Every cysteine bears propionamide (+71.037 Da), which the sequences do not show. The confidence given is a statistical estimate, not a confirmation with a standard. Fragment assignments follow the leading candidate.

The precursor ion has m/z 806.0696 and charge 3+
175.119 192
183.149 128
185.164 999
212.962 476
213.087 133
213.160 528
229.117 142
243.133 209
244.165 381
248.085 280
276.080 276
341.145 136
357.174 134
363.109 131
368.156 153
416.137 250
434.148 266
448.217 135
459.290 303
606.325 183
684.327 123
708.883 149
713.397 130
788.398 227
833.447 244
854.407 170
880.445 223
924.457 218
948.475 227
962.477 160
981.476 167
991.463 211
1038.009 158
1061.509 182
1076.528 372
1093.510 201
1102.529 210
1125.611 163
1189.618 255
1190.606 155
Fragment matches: 185.16 is a2 | 213.16 is b2 | 1076.53 is y9 | 459.29 is y4 | 1189.62 is y10 | 833.45 is y7 | 948.48 is y8 | 880.45 is y15++ | 1102.53 is y19++ | 243.13 is int(LE) | 1093.51 is y19-H2O++ | 606.33 is y5 | 1038.01 is y18++ | 708.88 is y12++ | 229.12 is int(DL) | 357.17 is int(LEN)
Top hit: VLENNSDLDQVLQDVQM[Oxidation]PSKK
Chance of being right: 99%
Also possible: none close
Calculated mass: 2415.1952 Da; Precursor mass error: -3.4 ppm; Backbone bonds with an ion: 10 of 20; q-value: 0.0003; Source protein: Dipeptidyl peptidase 4 (DPP4, P81425); Location: 492-512; Species: Bos taurus; Precursor neutral mass: 2415.187 Da

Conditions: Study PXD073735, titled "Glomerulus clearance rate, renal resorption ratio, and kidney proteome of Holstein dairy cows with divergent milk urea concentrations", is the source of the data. Sample organism: Bos taurus. Conditions of this sample: strain: German Holstein; material: kidney cortex and medulla; medium: total mixed ration, 15% crude protein. The peptides come from proteins digested with trypsin. Note that the instrument was Q Exactive HF.